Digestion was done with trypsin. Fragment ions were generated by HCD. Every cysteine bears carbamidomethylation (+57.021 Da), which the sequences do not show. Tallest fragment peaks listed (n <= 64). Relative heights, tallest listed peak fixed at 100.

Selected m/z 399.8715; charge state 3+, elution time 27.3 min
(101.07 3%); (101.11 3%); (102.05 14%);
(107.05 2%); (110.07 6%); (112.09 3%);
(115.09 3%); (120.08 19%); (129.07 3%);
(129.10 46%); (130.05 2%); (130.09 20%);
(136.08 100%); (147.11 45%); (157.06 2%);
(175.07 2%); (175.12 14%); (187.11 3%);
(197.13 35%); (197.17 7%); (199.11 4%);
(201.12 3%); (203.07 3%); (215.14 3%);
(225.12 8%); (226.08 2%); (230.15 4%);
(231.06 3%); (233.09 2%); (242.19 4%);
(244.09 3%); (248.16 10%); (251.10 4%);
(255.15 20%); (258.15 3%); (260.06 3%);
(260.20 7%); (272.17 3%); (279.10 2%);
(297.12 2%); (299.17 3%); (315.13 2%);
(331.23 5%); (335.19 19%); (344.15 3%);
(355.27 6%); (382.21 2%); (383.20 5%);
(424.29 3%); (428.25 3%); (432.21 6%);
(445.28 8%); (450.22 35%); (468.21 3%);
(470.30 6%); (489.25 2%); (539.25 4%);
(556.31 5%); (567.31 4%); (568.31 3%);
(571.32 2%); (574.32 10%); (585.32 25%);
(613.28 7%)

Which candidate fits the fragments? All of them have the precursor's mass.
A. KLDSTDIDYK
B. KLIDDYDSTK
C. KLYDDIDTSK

B

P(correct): 0.99
Peak assignments: y1 (147.11) | y2 (248.16) | y3 (335.19) | y4 (450.22) | y5 (613.28) | b2 (242.19) | b3 (355.27) | b4 (470.30) | b5 (585.32) | b7 2+ (432.21) | y1-H2O (129.10) | y1-NH3 (130.09) | y2-H2O (230.15) | b5-H2O (567.31) | a1 (101.11) | DS-CO internal (175.07) | DS internal (203.07) | DD internal (231.06) | DY-CO internal (251.10) | DY internal (279.10) | IDD internal (344.15) | imm Y (136.08)